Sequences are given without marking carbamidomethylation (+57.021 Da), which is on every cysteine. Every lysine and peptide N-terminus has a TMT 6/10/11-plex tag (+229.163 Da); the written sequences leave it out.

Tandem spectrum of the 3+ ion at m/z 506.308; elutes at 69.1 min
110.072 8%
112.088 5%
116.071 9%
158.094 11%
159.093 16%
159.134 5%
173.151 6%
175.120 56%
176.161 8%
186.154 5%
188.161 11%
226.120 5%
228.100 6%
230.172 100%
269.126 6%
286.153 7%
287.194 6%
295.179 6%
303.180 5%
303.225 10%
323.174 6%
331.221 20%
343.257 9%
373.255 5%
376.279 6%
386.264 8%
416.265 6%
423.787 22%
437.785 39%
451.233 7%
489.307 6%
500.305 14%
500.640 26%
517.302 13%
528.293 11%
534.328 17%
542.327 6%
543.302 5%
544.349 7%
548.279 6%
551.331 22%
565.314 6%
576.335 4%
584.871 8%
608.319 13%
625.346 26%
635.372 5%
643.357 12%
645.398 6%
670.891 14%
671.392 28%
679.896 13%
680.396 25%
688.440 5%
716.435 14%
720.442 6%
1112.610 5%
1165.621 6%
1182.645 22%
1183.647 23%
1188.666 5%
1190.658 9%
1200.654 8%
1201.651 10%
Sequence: TWKP(ox)NLQR
Reliability: leaning
Observed mass: 1515.902 Da
Labelled peaks: 175.120 = y1; 303.180 = y2; 416.265 = y3; 643.357 = y5; 331.221 = b1; 517.302 = b2; 437.785 = b3^2; 551.331 = b5^2; 158.094 = y1-NH3; 286.153 = y2-NH3; 542.327 = b5-H2O^2; 303.225 = a1; 489.307 = a2; 500.305 = precursor-H2O^3; 112.088 = Imm-R-NH3; 159.093 = Imm-W; 230.172 = cleaved tag

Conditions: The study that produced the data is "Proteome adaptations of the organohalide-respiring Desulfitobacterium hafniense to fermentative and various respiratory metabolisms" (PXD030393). The analysed material came from Desulfitobacterium hafniense DCB-2. Experimental condition: strain: DCB-2; material: cells; extract: OFF-Gel peptide fraction; fraction: 12. The enzyme used for digestion was trypsin. These are HCD spectra acquired on Orbitrap Fusion Lumos.